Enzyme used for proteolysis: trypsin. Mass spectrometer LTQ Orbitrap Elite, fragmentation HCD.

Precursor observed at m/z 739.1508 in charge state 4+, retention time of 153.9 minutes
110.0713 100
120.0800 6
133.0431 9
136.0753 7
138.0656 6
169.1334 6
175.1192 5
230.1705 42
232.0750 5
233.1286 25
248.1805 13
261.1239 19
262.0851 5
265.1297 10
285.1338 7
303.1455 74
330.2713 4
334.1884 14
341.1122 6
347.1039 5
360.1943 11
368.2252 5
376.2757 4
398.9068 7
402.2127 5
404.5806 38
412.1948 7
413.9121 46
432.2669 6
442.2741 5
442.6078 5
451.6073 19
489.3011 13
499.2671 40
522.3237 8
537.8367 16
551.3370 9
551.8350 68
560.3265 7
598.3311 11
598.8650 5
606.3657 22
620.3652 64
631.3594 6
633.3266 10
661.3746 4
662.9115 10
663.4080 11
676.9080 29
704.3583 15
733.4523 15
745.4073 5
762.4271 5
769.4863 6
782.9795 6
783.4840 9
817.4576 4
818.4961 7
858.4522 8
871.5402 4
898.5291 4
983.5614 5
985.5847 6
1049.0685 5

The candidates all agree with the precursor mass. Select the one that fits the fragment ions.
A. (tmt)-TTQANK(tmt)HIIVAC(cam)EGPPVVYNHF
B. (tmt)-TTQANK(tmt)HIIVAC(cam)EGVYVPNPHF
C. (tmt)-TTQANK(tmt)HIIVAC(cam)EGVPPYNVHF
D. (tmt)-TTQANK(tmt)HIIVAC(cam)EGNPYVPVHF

It's D: (tmt)-TTQANK(tmt)HIIVAC(cam)EGNPYVPVHF. Match counts for b and y ions: 17 for A, 17 for B, 18 for C and 21 for D.

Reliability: very high, 99%
Annotated peaks:
110.07: Imm-H
120.08: Imm-F
133.04: Imm-C(cam)
136.08: Imm-Y
230.17: whole tag
232.08: int AC(cam)
233.13: int PY-CO
261.12: int PY
285.13: y2-H2O
303.15: y2
334.19: int PVH
347.10: int C(cam)EG
360.19: int PYV
402.21: y3
413.91: b7^3+
432.27: b2
451.61: b8^3+
489.30: b9^3+
499.27: y4
522.32: b10^3+
551.84: b6^2+
560.33: b3
598.33: y5
620.37: b7^2+
631.36: b4
661.37: b14^3+
676.91: b8^2+
733.45: b9^2+
745.41: b5
782.98: b10^2+
783.48: b10^2+ isotope
818.50: b11^2+
858.45: y7
898.53: b12^2+